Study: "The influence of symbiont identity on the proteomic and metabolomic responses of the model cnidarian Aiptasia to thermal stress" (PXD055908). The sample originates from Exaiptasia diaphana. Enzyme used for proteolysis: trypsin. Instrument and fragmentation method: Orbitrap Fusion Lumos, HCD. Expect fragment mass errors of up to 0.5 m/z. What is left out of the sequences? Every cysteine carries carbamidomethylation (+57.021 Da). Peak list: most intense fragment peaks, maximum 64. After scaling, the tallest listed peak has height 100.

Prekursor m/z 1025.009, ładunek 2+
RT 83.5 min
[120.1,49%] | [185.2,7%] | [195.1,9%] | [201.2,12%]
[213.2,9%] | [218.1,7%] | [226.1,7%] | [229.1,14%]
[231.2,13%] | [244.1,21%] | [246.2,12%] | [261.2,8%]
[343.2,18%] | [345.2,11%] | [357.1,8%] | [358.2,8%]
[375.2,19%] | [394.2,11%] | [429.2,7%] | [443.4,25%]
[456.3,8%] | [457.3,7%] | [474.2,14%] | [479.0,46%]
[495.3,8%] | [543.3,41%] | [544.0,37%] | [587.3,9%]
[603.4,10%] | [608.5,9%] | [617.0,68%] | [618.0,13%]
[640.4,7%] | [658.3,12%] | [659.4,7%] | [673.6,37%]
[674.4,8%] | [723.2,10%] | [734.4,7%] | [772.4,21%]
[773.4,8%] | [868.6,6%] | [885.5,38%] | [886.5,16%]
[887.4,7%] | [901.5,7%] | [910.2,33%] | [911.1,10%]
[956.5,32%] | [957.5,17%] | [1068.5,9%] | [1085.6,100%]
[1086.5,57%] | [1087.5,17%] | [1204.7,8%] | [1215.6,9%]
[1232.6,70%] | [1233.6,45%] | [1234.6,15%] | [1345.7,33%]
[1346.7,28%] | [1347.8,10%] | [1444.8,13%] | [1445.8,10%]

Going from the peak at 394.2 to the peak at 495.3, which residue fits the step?
For a gap of 101.1, the match is threonine (T), with residue mass 101.0.

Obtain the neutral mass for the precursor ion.
2048.003 Da, where the mass equals 2 times (m/z − 1.00728).

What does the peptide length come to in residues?
18 residues in total.

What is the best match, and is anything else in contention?
HGQATYNLAEFLVENMVL (prob. 0.99)

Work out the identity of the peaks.
231.2 -> y2, 195.1 -> b2, 394.2 -> b4, 495.3 -> b5, 658.3 -> b6, 772.4 -> b7, 885.5 -> b8, 956.5 -> b9, 479.0 -> b9++, 1085.6 -> b10, 543.3 -> b10++, 1232.6 -> b11, 617.0 -> b11++, 1345.7 -> b12, 673.6 -> b12++, 1444.8 -> b13, 723.2 -> b13++, 910.2 -> b16++, 213.2 -> y2-H2O, 345.2 -> y3-NH3, 587.3 -> y5-H2O, 640.4 -> b6-H2O, 868.6 -> b8-NH3, 1068.5 -> b10-NH3, 1215.6 -> b11-NH3, 1204.7 -> a11, 120.1 -> Imm-F, 773.4 -> b7 iso1, 886.5 -> b8 iso1, 957.5 -> b9 iso1, 1086.5 -> b10 iso1, 1233.6 -> b11 iso1, 1346.7 -> b12 iso1, 1445.8 -> b13 iso1

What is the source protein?
Uncharacterized protein (A0A913X0D8), residues 648 to 665.

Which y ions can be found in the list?
y2.

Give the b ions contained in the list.
b2, b4, b5, b6, b7, b8, b9, b10, b11, b12, b13 and b16.